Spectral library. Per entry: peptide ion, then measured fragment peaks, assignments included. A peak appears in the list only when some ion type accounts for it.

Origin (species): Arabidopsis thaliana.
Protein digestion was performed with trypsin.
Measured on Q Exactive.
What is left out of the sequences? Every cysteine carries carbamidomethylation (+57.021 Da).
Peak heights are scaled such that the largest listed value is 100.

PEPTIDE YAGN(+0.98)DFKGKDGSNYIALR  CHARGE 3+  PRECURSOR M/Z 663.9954
```text
472.327 ... 9 (y4)
585.960 ... 15 (y16 3+)
597.316 ... 8 (y11 2+)
635.393 ... 7 (y5)
661.368 ... 21 (y12 2+)
734.900 ... 24 (y13 2+)
783.413 ... 3 (y14-H2O 2+)
792.412 ... 19 (y14 2+)
841.407 ... 7 (y15-NH3 2+)
849.933 ... 22 (y15 2+)
869.430 ... 12 (y16-H2O 2+)
878.439 ... 100 (y16 2+)
893.486 ... 22 (y8)
904.947 ... 11 (y17-H2O 2+)
913.957 ... 54 (y17 2+)
1008.514 ... 27 (y9)
1193.632 ... 61 (y11)
```
Confidence: 98%

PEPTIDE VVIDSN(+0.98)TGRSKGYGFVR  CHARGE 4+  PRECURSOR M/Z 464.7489
```text
477.246 ... 5 (y13 3+)
478.279 ... 3 (y4)
515.589 ... 5 (y14 3+)
553.282 ... 5 (y15 3+)
563.812 ... 5 (y10 2+)
605.822 ... 4 (y11-NH3 2+)
614.331 ... 31 (y11 2+)
641.343 ... 2 (y5)
671.852 ... 12 (y12 2+)
698.360 ... 7 (y6)
706.861 ... 5 (y13-NH3 2+)
715.368 ... 53 (y13 2+)
763.865 ... 17 (y14-H2O 2+)
772.881 ... 100 (y14 2+)
829.420 ... 8 (y15 2+)
913.495 ... 4 (y8)
```
Confidence: 98%